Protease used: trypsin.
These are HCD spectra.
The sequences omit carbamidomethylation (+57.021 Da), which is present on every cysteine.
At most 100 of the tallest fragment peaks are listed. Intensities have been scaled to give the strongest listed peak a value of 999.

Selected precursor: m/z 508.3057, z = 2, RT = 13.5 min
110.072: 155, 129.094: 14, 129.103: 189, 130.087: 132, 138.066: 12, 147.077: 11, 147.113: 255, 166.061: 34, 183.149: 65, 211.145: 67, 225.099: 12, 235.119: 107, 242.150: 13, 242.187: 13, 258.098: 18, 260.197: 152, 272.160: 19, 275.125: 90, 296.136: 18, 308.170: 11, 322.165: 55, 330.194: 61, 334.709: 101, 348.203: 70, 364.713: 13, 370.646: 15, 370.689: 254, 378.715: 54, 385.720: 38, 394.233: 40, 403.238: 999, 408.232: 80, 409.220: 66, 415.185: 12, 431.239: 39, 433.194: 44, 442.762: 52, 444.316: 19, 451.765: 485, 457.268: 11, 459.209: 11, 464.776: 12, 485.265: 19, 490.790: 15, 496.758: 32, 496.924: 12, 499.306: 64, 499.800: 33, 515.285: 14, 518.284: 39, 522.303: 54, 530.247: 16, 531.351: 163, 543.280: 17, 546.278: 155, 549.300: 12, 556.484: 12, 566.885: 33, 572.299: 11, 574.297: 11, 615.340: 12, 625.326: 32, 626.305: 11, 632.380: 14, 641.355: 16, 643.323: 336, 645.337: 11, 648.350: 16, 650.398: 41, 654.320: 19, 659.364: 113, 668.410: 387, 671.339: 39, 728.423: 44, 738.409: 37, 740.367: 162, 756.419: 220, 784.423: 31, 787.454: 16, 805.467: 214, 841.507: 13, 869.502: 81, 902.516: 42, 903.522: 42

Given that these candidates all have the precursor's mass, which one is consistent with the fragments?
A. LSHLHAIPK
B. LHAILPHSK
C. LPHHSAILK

It's C: LPHHSAILK.

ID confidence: 99%
Explained peaks: {"147.113": "y1", "260.197": "y2", "444.316": "y4", "531.351": "y5", "668.410": "y6", "334.709": "y6++", "805.467": "y7", "403.238": "y7++", "902.516": "y8", "451.765": "y8++", "211.145": "b2", "348.203": "b3", "485.265": "b4", "572.299": "b5", "756.419": "b7", "378.715": "b7++", "869.502": "b8", "129.103": "y1-H2O", "130.087": "y1-NH3", "242.187": "y2-H2O", "650.398": "y6-H2O", "787.454": "y7-H2O", "394.233": "y7-H2O++", "442.762": "y8-H2O++", "330.194": "b3-H2O", "625.326": "b6-H2O", "738.409": "b7-H2O", "183.149": "a2", "457.268": "a4", "728.423": "a7", "841.507": "a8", "499.306": "precursor-H2O++", "225.099": "HS internal", "235.119": "PH internal", "272.160": "SAI internal", "275.125": "HH internal", "296.136": "HSA internal", "409.220": "HSAI internal", "433.194": "HHSA internal", "459.209": "PHHS internal", "530.247": "PHHSA internal", "110.072": "immonium H", "903.522": "y8 isotope"}